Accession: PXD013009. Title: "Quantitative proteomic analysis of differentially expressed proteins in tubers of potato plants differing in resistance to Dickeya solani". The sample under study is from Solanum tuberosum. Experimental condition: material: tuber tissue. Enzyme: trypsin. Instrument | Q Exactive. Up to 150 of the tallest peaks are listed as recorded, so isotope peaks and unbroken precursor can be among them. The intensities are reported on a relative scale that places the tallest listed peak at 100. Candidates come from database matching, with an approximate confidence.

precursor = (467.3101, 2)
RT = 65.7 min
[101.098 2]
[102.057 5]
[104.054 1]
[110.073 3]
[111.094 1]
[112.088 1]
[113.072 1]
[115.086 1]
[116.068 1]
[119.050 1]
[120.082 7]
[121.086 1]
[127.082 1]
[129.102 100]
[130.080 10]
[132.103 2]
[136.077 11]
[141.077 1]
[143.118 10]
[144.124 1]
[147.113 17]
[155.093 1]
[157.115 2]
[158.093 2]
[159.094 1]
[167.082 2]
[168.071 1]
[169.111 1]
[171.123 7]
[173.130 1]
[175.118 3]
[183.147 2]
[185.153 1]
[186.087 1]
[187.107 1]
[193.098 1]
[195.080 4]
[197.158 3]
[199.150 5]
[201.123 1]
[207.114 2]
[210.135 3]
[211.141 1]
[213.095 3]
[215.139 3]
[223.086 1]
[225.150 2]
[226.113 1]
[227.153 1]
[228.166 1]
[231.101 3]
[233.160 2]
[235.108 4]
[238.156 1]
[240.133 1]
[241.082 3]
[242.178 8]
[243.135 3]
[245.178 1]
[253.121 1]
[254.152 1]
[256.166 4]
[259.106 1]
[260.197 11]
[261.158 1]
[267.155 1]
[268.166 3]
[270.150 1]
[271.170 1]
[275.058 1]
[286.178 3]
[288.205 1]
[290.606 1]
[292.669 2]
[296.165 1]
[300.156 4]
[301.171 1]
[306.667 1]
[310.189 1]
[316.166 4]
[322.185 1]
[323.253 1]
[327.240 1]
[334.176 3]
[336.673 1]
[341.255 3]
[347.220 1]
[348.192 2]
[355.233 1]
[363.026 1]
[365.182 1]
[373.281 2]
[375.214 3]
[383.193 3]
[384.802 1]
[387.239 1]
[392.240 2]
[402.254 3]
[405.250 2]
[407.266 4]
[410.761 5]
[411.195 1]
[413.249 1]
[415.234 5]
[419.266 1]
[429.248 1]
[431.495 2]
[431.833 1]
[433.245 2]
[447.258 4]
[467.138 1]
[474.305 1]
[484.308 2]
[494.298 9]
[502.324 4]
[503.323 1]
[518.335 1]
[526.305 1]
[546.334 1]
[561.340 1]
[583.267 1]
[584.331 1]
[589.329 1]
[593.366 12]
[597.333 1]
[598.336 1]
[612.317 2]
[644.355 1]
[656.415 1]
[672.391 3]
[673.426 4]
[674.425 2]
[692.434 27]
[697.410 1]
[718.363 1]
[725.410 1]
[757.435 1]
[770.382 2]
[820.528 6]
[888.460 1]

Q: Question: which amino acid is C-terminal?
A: It is lysine (K).

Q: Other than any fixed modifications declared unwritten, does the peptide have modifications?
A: Negative.

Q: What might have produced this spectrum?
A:
1. IKVVSFLK (99%)

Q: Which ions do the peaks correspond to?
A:
y1-H2O	129.102
y6	692.434
y1	147.113
y5	593.366
y2	260.197
y4	494.298
imm. F	120.082
y7	820.528
internal VSFL	447.258
y3	407.266
internal VSF-H2O	316.166
internal VVS	286.178
b3	341.255
y7-NH3++	402.254
internal VSF	334.176
internal VVS-H2O	268.166
internal SFL	348.192
internal VVSF	433.245
internal KVV	327.240
b6-H2O	656.415
imm. F isotope	121.086

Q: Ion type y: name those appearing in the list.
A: y1, y2, y3, y4, y5, y6 and y7.